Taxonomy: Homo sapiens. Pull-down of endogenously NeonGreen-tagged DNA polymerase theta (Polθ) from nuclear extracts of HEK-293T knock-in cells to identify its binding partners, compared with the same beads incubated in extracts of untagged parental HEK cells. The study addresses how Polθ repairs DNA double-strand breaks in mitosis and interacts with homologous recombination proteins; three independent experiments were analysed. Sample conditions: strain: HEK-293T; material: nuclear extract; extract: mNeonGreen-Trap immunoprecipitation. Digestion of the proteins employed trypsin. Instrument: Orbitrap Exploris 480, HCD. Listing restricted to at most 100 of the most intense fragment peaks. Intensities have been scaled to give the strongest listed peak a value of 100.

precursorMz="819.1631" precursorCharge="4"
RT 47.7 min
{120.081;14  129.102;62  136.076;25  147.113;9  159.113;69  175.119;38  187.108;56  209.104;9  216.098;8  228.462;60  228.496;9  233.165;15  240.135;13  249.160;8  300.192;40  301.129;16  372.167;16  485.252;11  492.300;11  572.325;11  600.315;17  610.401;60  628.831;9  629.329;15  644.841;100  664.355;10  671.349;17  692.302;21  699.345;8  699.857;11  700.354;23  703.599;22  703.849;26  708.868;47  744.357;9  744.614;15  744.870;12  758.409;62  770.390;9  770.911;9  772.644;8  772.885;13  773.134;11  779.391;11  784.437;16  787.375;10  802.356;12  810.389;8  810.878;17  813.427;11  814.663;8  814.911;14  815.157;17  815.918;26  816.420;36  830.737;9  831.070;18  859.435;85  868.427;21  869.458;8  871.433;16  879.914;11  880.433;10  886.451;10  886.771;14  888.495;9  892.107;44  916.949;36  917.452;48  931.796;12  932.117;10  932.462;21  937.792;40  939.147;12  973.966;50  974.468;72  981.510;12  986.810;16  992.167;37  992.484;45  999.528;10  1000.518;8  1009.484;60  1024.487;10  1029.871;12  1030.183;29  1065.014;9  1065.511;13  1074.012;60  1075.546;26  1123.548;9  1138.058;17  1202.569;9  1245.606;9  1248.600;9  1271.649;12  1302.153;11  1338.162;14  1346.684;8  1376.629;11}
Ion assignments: 175.119: y1 +R, 492.300: y4 +AFV, 644.841: y12++, 708.868: y13++ +Q, 758.409: y14++ +V, 815.918: y15++ +D, 859.435: y16++ +S, 916.949: y17++ +D, 973.966: y18++ +N, 1009.484: y19++ +A, 1074.012: y20++ +E, 1138.058: y21++ +K, 1245.606: y23++ +SQ, 830.737: y23+++, 1302.153: y24++ +L, 868.427: y24+++, 892.107: y25+++ +A, 937.792: y26+++ +H, 992.167: y27+++ +Y, 187.108: b2 +SV, 300.192: b3 +I, 600.315: b5 +YH, 671.349: b6 +A, 784.437: b7 +L, 999.528: b9 +SQ, 628.831: b11++ +KE, 664.355: b12++ +A, 879.914: b16++, 1271.649: y12-NH3, 699.857: y13-H2O++, 700.354: y13-NH3++, 1065.014: y20-H2O++, 1065.511: y20-NH3++, 981.510: b9-H2O, 159.113: a2, 814.663: p-H2O++++, 814.911: p-NH3++++, 209.104: internal-HA, 216.098: internal-SQ, 301.129: internal-YH, 372.167: internal-YHA, 485.252: internal-IYHA, 120.081: imm. F, 136.076: imm. Y, 815.157: p-NH3++++ isotope, 816.420: y15++ isotope, 831.070: y23+++ isotope, 917.452: y17++ isotope, 974.468: y18++ isotope
Best candidate: SVIYHALSQKEANDSDVQPSGAQRAEAFVR 0.99
PTMs: none
Mass error: +1.8 ppm
Explained intensity: 63%
Bonds covered: 18 of 29
From protein: Ribonuclease P protein subunit p29 (POP4, O95707)
Species: Homo sapiens
Precursor neutral mass: 3272.623 Da
Order taken from the database: S1-V2, S8-Q9, P19-E26, A27-V29